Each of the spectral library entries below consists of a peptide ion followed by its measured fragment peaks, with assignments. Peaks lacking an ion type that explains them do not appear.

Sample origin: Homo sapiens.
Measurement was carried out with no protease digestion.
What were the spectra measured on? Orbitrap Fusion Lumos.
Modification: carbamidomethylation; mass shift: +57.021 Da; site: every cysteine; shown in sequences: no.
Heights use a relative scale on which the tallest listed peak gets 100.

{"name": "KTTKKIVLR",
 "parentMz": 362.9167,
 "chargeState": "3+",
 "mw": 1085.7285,
 "mzs": [958.6356, 940.6291, 857.5912, 756.5444, 628.4493, 500.3547, 441.2817, 387.2713, 369.2591, 357.2381, 303.2016, 288.2028, 285.6826, 271.1763, 230.1499, 175.1188],
 "intensities": [67, 18, 30, 38, 94, 100, 8, 87, 9, 11, 22, 24, 9, 10, 21, 27],
 "annotation": ["y8", "y8-H2O", "y7", "y6", "y5", "y4", "b4-H2O", "y3", "y3-H2O", "prec-NH3+++", "a3", "y2", "b5-NH3++", "y2-NH3", "b2", "y1"]}
Probability: 99%

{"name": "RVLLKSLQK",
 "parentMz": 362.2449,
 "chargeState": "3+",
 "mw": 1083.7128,
 "mzs": [1084.7140, 810.5540, 782.5594, 697.4697, 679.4617, 610.4391, 603.3816, 586.3566, 482.3440, 475.2862, 454.3489, 388.2519, 369.2599, 352.2333, 341.2651, 275.1707, 258.1443, 257.1603, 256.1764, 242.1492, 239.1501, 228.1814, 201.1228, 173.1284, 147.1126, 130.0861, 129.1021, 120.0807, 101.0709],
 "intensities": [20, 10, 15, 20, 26, 27, 19, 6, 59, 41, 60, 6, 78, 4, 30, 11, 24, 13, 26, 4, 6, 7, 10, 17, 13, 17, 100, 9, 8],
 "annotation": ["prec", "b7", "a7", "b6", "b6-H2O", "b5", "y5", "y5-NH3", "b4", "y4", "a4", "y3", "b3", "b3-NH3", "a3", "y2", "y2-NH3", "y2-H2O", "b2", "internal LQ", "b2-NH3", "a2", "internal SL", "internal SL-CO", "y1", "y1-NH3", "y1-H2O", "b2-NH3++", "immonium Q"]}
Probability: 99%

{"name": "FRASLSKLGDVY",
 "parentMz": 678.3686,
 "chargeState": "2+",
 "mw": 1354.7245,
 "mzs": [1355.7274, 1174.6534, 1146.6622, 1075.5856, 903.5438, 790.4546, 669.3635, 662.3614, 575.3279, 529.2886, 480.7823, 452.2733, 272.1233, 120.0801],
 "intensities": [100, 10, 11, 18, 3, 5, 2, 2, 2, 2, 2, 2, 1, 1],
 "annotation": ["prec", "b11", "a11", "b10", "b8", "b7", "prec-H2O++", "b6", "b5", "b10-H2O++", "b9++", "b8++", "internal GDV", "immonium F"]}
Probability: 99%

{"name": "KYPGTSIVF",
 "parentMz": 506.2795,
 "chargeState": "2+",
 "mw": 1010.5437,
 "mzs": [846.4694, 828.4625, 818.4786, 747.4018, 729.3928, 719.4105, 634.3180, 616.3091, 555.3113, 547.2872, 456.2435, 365.2003, 343.1605, 292.1653, 265.1541, 256.1286, 238.1181, 201.1233, 173.1283, 166.0860, 136.0751, 120.0806],
 "intensities": [52, 8, 13, 100, 32, 15, 37, 16, 15, 4, 18, 5, 7, 5, 22, 7, 4, 5, 5, 70, 3, 33],
 "annotation": ["b8", "b8-H2O", "a8", "b7", "b7-H2O", "a7", "b6", "b6-H2O", "internal PGTSIV", "b5", "internal PGTSI", "b7-H2O++", "internal PGTS", "b2", "y2", "internal PGT", "internal PGT-H2O", "internal SI", "internal SI-CO", "y1", "immonium Y", "immonium F"]}
Probability: 99%